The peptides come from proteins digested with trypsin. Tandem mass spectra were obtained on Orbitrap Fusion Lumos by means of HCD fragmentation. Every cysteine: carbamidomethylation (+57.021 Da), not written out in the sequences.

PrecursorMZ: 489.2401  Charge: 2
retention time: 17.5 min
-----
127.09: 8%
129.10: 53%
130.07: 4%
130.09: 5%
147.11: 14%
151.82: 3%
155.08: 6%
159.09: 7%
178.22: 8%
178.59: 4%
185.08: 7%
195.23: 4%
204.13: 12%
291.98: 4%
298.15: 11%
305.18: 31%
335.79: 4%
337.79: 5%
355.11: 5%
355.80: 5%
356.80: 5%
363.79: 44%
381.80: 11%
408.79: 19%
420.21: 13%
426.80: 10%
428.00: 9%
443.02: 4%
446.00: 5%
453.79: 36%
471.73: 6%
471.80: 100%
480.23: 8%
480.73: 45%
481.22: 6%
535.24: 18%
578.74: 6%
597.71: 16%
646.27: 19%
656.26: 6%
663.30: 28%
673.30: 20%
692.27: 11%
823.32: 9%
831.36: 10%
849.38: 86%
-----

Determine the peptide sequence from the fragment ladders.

The neutral mass is 976.466 Da for the 2+ precursor at m/z 489.2401.

y ladder, read from the C-terminal end, beginning with water plus a proton (19.018):
y1 147.11: +128.09 = K
y2 204.13: +57.02 = G
y3 305.18: +101.05 = T
y4 420.21: +115.03 = D
y5 535.24: +115.03 = D
y6 663.30: +128.06 = Q
y7 849.38: +186.08 = W
The last y ion falls 128.09 short of MH+, which corresponds to K

b ladder, read from the N-terminal end, beginning with a proton (1.007):
b(n) 673.30: +672.29 = a stretch that the mass alone does not identify
b(n) 831.36: +158.06 = a gap that may be A + S, or G + T (this step gives no order)
Last b ion to whole peptide (MH+, less water): 128.10 = K

Result: KWQDDTGK, 976.461 Da (calculated).

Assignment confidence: 99%
Explained peaks: y(1)-H2O+ at 129.10, y(1)-NH3+ at 130.09, y(1)+ at 147.11, immonium W at 159.09, y(2)+ at 204.13, b(2)-NH3+ at 298.15, y(3)+ at 305.18, y(4)+ at 420.21, p-H2O++ at 480.23, p-NH3++ at 480.73, y(5)+ at 535.24, y(6)-NH3+ at 646.27, b(5)-NH3+ at 656.26, y(6)+ at 663.30, b(5)+ at 673.30, b(7)+ at 831.36, y(7)+ at 849.38